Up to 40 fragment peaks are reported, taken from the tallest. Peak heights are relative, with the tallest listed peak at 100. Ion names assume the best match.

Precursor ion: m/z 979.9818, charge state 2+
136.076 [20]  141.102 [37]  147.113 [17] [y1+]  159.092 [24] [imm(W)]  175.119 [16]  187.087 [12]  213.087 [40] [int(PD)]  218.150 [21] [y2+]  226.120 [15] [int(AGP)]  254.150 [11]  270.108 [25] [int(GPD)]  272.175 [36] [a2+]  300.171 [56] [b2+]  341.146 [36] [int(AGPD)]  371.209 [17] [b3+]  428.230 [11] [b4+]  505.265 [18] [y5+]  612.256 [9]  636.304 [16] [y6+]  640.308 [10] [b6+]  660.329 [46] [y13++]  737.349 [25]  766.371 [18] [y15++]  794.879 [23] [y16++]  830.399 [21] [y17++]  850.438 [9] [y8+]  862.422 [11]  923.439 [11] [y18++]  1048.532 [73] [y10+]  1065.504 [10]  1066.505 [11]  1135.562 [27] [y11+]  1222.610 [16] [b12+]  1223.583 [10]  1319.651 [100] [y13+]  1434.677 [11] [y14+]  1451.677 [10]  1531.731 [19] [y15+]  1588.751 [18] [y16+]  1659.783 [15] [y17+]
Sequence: LWAGPDPSSPTLTMSAEAK
Match probability: 99%
Other contenders: none found
Molecular formula: C86H135N21O29S
Theoretical neutral mass: 1957.9455 Da
Mass error: +1.8 ppm
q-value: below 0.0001

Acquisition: The specimen is from Mus musculus. The proteins underwent trypsin digestion. How were the spectra acquired? On Q Exactive HF-X, using HCD.